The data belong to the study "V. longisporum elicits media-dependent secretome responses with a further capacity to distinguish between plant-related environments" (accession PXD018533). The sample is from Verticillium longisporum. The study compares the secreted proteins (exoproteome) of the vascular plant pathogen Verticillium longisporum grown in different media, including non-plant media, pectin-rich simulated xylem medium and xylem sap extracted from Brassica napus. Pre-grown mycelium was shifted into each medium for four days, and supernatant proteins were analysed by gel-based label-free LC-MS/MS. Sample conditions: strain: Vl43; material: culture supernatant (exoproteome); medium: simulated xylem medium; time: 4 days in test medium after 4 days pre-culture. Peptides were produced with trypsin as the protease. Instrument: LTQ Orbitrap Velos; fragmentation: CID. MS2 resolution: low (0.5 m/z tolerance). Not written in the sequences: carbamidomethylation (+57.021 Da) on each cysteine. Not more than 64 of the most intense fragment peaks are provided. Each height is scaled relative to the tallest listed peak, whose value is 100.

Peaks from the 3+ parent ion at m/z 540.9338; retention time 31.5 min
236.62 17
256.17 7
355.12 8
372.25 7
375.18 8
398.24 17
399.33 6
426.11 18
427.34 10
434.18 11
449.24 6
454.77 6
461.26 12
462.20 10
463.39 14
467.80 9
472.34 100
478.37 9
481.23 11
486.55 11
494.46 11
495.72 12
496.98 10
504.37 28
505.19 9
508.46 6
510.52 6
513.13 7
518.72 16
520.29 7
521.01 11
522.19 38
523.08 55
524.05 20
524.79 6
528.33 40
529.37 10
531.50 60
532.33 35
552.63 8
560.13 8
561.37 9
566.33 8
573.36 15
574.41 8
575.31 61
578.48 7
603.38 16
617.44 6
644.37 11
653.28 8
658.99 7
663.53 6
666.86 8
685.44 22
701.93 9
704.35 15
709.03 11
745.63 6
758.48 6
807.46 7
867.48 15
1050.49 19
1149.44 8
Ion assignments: 375.18 (y3 +AER); 472.34 (y4 +P); 685.44 (y6 +NV); 524.79 (y9²⁺ +AYE); 653.28 (y12²⁺ +AGE); 573.36 (b6); 644.37 (b7 +A); 807.46 (b8 +Y); 1050.49 (b10 +EN); 1149.44 (b11 +V); 575.31 (b11²⁺); 566.33 (b11-H2O²⁺); 574.41 (b6 iso1)
Ranking:
1. TTLAGEAYENVPAER [0.99]
Chemical formula: C69H109N19O26; Calculated monoisotopic mass: 1619.7791 Da; Precursor mass error: +0.3 ppm; Backbone bonds with an ion: 8 of 14